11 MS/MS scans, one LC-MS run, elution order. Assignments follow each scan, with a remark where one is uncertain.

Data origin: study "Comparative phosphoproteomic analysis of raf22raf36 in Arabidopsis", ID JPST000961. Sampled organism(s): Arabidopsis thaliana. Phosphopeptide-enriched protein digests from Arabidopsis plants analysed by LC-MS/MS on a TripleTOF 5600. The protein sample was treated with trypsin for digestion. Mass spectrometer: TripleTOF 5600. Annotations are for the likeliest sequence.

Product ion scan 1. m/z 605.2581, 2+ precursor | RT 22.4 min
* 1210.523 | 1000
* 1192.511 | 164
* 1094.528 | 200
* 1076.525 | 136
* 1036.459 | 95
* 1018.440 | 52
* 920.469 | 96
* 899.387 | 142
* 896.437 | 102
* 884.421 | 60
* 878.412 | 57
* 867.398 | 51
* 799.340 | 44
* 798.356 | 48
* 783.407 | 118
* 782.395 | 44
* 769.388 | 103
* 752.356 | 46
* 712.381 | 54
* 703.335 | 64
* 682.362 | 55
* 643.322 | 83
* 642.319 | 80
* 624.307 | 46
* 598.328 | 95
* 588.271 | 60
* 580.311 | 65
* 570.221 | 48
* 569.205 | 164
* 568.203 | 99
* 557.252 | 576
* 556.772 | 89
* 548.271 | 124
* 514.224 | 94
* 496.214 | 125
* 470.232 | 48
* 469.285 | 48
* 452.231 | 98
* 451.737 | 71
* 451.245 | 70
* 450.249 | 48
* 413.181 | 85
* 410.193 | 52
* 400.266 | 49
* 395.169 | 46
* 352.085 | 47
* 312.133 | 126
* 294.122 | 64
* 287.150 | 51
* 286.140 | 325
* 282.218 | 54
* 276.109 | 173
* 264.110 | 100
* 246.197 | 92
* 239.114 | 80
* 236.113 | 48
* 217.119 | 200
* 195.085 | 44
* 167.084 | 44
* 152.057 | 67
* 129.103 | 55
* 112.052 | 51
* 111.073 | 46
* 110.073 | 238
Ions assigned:
ion	m/z
y2 +PT	217.119
y5 +PSS(ph)	568.203
b3 +SSH	312.133
b4 +T	413.181
b5 +T	514.224
b6 +K	642.319
y3-H3PO4	286.140
y5-H3PO4	470.232
y6-H3PO4	598.328
y9-NH3	1018.440
b3-H2O	294.122
b4-H2O	395.169
b5-H2O	496.214
b6-H2O	624.307
imm(H)	110.073
ID: SSHTTKPSS(ph)PT (80%); SSHTTKPS(ph)SPT (20%)
Too few site-determining ions to place the modification firmly.
Precursor neutral mass: 1208.502 Da

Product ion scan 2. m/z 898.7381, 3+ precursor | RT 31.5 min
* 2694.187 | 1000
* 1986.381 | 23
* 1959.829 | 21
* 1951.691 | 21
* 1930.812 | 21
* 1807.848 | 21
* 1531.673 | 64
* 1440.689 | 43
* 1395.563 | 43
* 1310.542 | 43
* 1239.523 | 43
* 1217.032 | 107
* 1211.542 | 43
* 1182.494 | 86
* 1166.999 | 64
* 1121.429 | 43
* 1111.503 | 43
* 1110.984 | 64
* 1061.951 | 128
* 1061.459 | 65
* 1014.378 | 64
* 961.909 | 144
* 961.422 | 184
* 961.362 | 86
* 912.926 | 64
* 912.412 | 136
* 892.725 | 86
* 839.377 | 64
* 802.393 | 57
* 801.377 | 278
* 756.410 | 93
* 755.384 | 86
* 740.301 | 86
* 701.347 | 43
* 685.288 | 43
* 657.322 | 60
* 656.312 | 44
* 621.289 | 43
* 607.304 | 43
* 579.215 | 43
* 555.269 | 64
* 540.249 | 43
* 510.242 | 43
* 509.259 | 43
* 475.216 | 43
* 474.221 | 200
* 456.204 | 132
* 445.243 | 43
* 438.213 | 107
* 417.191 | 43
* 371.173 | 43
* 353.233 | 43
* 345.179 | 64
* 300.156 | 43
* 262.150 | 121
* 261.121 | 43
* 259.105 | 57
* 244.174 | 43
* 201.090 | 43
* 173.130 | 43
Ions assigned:
ion	m/z
y2 +SR	262.150
y7	801.377
y10 +HED	1182.494
y18++	1061.459
b4	345.179
b5 +E	474.221
b20++	1110.984
b22++ +PD	1217.032
y16-H3PO4++	912.412
y20-NH3++	1166.999
b5-H2O	456.204
b6-H2O	555.269
b7-H2O	656.312
b8-H2O	755.384
b23-H3PO4++	1211.542
parent-H2O+++	892.725
parent	2694.187
int. VAE	300.156
int. PSS(ph)PYK	740.301
ID: SSVAEVTVPSS(ph)PYKHEDPTEPDSR (60%); SSVAEVTVPS(ph)SPYKHEDPTEPDSR (25%)
Too few site-determining ions to place the modification firmly.
Precursor neutral mass: 2693.192 Da

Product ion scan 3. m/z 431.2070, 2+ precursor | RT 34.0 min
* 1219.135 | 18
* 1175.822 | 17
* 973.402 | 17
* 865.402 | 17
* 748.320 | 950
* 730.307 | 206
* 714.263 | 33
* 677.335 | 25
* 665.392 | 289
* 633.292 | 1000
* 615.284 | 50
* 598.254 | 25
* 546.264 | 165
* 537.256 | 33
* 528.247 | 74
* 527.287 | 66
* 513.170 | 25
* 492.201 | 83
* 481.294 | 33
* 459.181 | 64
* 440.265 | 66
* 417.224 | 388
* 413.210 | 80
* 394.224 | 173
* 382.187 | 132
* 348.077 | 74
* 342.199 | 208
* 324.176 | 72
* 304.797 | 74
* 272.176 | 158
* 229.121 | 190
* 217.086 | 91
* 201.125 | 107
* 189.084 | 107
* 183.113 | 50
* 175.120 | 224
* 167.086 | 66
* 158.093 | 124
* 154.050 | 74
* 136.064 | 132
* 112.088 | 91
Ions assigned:
ion	m/z
y1 +R	175.120
y4 +GNA	417.224
y5 +E	546.264
y6 +S	633.292
y7 +D	748.320
b2 +ID	229.121
y1-NH3	158.093
y5-H2O	528.247
y6-H2O	615.284
y7-H2O	730.307
b6-H2O	598.254
a2	201.125
imm(R-NH3)	112.088
ID: IDSEGNAR (99%)
Mods: none
Bonds covered: 5 of 7
Precursor neutral mass: 860.399 Da
Order not shown by the fragments: G5-A7

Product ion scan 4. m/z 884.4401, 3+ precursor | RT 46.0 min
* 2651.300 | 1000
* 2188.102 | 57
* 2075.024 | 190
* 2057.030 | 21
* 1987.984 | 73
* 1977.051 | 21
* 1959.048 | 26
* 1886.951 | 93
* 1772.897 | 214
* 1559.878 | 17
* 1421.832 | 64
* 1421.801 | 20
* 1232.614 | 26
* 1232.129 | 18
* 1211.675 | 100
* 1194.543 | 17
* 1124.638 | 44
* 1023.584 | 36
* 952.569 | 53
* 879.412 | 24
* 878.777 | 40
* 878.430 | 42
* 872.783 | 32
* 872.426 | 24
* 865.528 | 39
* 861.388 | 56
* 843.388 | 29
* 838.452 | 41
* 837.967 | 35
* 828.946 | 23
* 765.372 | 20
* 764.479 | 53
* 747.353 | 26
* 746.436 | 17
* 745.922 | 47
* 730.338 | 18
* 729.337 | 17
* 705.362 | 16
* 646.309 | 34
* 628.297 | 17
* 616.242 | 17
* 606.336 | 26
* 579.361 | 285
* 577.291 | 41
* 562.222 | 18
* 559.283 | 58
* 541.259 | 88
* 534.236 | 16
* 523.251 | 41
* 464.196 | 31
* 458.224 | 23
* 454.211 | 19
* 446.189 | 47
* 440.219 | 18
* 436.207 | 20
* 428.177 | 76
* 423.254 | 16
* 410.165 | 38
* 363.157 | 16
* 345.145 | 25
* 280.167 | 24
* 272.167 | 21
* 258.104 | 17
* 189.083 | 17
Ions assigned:
ion	m/z
y2 +PR	272.167
y5 +PPL	579.361
y7 +GK	764.479
y8 +T	865.528
y9 +S	952.569
y10 +A	1023.584
y11 +T	1124.638
y12 +S	1211.675
y12++	606.336
y14 +PI	1421.801
y17 +PSS(ph)	1772.897
y18 +N	1886.951
y19 +T	1987.984
y20 +S	2075.024
y21 +I	2188.102
y24++ +SST	1232.129
b2 +TS	189.083
b4 +SS	363.157
b5 +T	464.196
b6 +I	577.291
b8 +ST	765.372
b9 +N	879.412
y15-H3PO4++	745.922
y17-H3PO4++	837.967
y20-H3PO4	1977.051
y20-H2O	2057.030
b3-H2O	258.104
b4-H2O	345.145
b5-H2O	446.189
b6-H2O	559.283
b7-H2O	646.309
b8-H2O	747.353
b9-H2O	861.388
a5	436.207
parent-H2O+++	878.430
parent-NH3+++	878.777
parent	2651.300
ID: TSSSTISTNPSS(ph)PISTASTGKPPLPR (98%)
Mods: phosphorylation on S12
Bonds covered: 16 of 25
Precursor neutral mass: 2650.298 Da
Order not shown by the fragments: T1-S2, P10-S12, P13-I14, G20-K21, P22-L24, P25-R26

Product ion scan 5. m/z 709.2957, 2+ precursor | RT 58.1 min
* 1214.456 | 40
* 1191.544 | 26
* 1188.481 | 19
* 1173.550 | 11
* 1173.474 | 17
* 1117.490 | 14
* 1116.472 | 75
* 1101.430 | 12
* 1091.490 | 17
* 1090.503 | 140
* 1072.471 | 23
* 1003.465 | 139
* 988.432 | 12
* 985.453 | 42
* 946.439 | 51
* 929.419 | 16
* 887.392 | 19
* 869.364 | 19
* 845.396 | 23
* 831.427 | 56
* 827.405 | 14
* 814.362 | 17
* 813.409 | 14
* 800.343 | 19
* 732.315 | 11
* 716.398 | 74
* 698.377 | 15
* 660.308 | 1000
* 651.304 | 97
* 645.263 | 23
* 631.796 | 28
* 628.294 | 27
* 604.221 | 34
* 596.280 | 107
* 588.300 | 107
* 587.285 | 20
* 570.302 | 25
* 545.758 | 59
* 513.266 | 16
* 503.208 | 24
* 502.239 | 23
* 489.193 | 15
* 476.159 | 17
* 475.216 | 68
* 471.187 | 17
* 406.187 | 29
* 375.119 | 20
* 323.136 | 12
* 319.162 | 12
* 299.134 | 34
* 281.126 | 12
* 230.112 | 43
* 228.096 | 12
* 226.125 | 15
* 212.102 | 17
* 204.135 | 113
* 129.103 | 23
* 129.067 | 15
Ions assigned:
ion	m/z
y2 +GK	204.135
y3 +D	319.162
y4 +S	406.187
y7 +KLS(ph)	814.362
y10 +GDD	1101.430
y11 +S	1188.481
y12++ +T	645.263
b2 +GA	129.067
b3 +T	230.112
b6 +SGD	489.193
b7 +D	604.221
b8 +K	732.315
b9 +L	845.396
b12 +S(ph)SD	1214.456
y1-H2O	129.103
y5-H3PO4	475.216
y6-H3PO4	588.300
y7-H3PO4	716.398
y8-H3PO4	831.427
y9-H3PO4	946.439
y10-H3PO4	1003.465
y10-H3PO4++	502.239
y11-H3PO4	1090.503
y11-H3PO4++	545.758
y12-H3PO4	1191.544
y12-H3PO4++	596.280
y13-H3PO4++	631.796
b3-H2O	212.102
b4-H2O	299.134
b6-H2O	471.187
b9-H2O	827.405
b12-H3PO4	1116.472
parent-H3PO4++	660.308
ID: GATSGDDKLS(ph)SDGK (80%); GATSGDDKLSS(ph)DGK (15%)
Too few site-determining ions to place the modification firmly.
Precursor neutral mass: 1416.577 Da

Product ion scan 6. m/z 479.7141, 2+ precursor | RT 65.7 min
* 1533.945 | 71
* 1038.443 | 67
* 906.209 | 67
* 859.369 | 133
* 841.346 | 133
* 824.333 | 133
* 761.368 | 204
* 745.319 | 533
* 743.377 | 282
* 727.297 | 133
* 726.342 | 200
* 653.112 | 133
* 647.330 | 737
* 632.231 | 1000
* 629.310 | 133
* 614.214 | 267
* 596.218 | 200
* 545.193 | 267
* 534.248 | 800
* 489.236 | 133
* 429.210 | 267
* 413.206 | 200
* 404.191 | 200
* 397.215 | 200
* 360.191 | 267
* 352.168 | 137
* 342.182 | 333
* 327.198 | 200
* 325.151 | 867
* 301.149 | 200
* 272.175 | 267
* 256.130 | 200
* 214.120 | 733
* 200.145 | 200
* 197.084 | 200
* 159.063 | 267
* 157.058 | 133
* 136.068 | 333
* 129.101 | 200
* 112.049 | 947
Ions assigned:
ion	m/z
y5	545.193
y6 +S	632.231
y7 +L	745.319
y8 +N	859.369
b2 +VN	214.120
b3 +L	327.198
y1-H2O	129.101
y4-H3PO4	360.191
y6-H3PO4	534.248
y6-H2O	614.214
y7-H3PO4	647.330
y7-H2O	727.297
y8-H3PO4	761.368
y8-H2O	841.346
b4-NH3	397.215
ID: VNLSSSS(ph)GK (60%); VNLSSS(ph)SGK (35%)
Too few site-determining ions to place the modification firmly.
Precursor neutral mass: 957.414 Da

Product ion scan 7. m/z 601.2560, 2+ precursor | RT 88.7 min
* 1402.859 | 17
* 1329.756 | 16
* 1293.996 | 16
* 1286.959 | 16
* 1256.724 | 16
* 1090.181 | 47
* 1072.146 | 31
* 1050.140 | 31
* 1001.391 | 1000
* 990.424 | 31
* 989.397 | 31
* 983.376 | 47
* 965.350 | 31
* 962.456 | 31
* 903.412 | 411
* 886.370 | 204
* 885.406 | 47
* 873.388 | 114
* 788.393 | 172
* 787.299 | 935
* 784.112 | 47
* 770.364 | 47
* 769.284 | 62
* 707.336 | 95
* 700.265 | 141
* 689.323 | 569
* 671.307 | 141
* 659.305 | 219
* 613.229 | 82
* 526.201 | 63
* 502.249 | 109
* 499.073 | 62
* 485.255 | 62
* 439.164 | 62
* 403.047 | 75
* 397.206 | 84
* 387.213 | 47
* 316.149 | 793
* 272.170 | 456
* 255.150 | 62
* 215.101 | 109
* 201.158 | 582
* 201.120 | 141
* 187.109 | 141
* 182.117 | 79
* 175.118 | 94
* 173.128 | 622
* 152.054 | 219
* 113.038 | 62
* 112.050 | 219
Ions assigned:
ion	m/z
y1 +R	175.118
y2 +P	272.170
y3 +S(ph)	439.164
y4 +S	526.201
y5 +S	613.229
y6 +S	700.265
y7 +S	787.299
y8 +V	886.370
y9 +D	1001.391
b2 +SI	201.120
b3 +D	316.149
b5 +VS	502.249
y2-NH3	255.150
y7-H3PO4	689.323
y7-H2O	769.284
y8-H3PO4	788.393
y9-H3PO4	903.412
y9-H2O	983.376
b4-H2O	397.206
a2	173.128
int. VS	187.109
int. DV	215.101
ID: SIDVSSSSS(ph)PR (95%)
Mods: phosphorylation on S9
Bonds covered: 9 of 10
Precursor neutral mass: 1200.497 Da
Order not shown by the fragments: S1-I2

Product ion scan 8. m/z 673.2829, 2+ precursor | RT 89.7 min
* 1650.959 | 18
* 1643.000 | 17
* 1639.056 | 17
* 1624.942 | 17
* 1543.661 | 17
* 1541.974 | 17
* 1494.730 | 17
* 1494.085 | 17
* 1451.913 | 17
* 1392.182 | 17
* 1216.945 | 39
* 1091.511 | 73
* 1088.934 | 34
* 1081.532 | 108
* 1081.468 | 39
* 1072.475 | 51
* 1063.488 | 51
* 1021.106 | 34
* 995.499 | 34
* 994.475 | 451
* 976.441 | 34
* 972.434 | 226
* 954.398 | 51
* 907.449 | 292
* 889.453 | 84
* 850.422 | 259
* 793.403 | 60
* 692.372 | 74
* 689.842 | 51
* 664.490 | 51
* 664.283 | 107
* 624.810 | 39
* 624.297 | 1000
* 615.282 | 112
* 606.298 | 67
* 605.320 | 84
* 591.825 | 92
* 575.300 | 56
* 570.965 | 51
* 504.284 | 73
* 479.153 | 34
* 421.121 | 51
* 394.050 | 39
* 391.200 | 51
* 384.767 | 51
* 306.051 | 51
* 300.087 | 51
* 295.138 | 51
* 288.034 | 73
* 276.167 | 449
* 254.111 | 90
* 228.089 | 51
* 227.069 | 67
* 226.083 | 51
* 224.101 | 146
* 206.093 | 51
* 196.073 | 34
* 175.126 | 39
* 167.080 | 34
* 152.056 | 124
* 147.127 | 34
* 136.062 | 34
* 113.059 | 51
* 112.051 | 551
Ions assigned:
ion	m/z
y2 +TR	276.167
y3 +D	391.200
y4 +L	504.284
y5 +T	605.320
y7 +TS	793.403
y8 +G	850.422
y9 +G	907.449
y10 +S	994.475
y11 +S	1081.532
y9-H2O	889.453
y11-H2O	1063.488
b2-H3PO4	167.080
b3-H3PO4	254.111
b11-H3PO4	972.434
parent-H3PO4++	624.297
parent-H2O++	664.283
ID: S(ph)PSSGGTSTLDTR (95%)
Mods: phosphorylation on S1
Bonds covered: 9 of 12
Precursor neutral mass: 1344.551 Da
Order not shown by the fragments: S1-P2, T7-S8, T12-R13

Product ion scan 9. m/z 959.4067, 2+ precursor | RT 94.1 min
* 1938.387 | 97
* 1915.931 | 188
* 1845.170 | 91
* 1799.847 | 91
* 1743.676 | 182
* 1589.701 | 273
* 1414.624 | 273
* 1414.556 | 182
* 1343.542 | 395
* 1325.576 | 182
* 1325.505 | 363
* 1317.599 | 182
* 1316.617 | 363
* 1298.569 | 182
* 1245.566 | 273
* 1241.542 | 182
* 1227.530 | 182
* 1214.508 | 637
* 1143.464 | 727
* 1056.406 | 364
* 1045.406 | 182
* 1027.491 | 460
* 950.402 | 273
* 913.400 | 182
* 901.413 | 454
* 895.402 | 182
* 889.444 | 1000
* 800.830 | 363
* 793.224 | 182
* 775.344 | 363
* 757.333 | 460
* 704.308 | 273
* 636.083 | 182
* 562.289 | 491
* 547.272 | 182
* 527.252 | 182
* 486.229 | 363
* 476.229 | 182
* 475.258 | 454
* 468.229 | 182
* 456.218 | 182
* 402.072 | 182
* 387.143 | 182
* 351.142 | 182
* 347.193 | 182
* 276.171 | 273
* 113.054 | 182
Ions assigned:
ion	m/z
y2 +TR	276.171
y4 +QA	475.258
y5 +S	562.289
y8 +PTE	889.444
y10 +SS(ph)	1143.464
y11 +A	1214.508
y12 +E	1343.542
y14++ +VA	757.333
y15++ +S	800.830
b7	704.308
b8 +A	775.344
b17	1743.676
y12-H3PO4	1245.566
y13-H3PO4	1316.617
b5-H2O	486.229
parent-H2O++	950.402
ID: ETSSVAEASS(ph)PTESQATR (90%); ETSSVAEAS(ph)SPTESQATR (10%)
Too few site-determining ions to place the modification firmly.
Mods: phosphorylation on S10
Bonds covered: 10 of 17
Precursor neutral mass: 1916.799 Da
Order not shown by the fragments: E1-S3, V5-A6, S9-S10, P11-E13, Q15-A16

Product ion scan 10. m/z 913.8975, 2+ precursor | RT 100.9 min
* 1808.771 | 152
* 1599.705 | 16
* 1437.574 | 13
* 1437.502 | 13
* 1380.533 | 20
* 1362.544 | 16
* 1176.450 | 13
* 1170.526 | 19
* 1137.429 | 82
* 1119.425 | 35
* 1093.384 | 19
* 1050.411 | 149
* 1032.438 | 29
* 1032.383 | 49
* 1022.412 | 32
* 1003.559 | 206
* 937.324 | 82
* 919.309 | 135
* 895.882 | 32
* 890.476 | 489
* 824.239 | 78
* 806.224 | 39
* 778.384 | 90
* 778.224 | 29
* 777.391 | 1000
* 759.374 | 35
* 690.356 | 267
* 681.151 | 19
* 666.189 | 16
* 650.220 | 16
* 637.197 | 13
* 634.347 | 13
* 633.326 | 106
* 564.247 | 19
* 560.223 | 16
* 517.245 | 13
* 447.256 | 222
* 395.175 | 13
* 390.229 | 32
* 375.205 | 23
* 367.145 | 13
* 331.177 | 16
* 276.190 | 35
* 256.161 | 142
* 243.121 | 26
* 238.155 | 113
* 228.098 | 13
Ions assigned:
ion	m/z
y5	633.326
y6 +G	690.356
y7 +S	777.391
b4	564.247
b7 +Y(ph)SR	1050.411
b8 +S	1137.429
y7-H2O	759.374
b7-H2O	1032.383
b8-H2O	1119.425
b8-H2O++	560.223
b9-H2O	1176.450
a7	1022.412
ID: FTWEY(ph)SRSGHYSVK (25%); FTWEYSRS(ph)GHYSVK (20%); FTWEYS(ph)RSGHYSVK (15%)
Too few site-determining ions to place the modification firmly.
Precursor neutral mass: 1825.780 Da

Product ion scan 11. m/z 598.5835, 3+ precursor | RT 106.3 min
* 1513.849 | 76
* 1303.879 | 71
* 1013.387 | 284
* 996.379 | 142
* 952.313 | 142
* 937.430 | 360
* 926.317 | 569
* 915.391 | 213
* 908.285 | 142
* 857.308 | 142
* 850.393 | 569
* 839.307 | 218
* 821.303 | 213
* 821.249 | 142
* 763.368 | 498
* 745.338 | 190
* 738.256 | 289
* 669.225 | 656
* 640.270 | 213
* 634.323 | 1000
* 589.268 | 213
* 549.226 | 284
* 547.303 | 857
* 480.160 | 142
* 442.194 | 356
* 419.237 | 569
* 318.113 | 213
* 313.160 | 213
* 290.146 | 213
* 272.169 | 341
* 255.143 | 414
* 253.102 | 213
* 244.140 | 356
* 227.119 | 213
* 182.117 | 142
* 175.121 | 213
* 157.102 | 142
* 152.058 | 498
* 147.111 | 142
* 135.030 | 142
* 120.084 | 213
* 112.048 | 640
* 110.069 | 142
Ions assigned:
ion	m/z
y1 +R	175.121
y2 +P	272.169
y3 +F	419.237
y5 +GA	547.303
y6 +S	634.323
y7 +E	763.368
y8 +S	850.393
y9 +S	937.430
b2 +RS	244.140
b5 +S(ph)EE	669.225
b7 +ST	857.308
y2-NH3	255.143
b3-H3PO4	313.160
b4-H3PO4	442.194
b6-H2O	738.256
b7-H2O	839.307
b8-H2O	926.317
imm(F)	120.084
ID: RSS(ph)EESTSSESGAFPR (70%); RS(ph)SEESTSSESGAFPR (25%)
Too few site-determining ions to place the modification firmly.
Precursor neutral mass: 1792.729 Da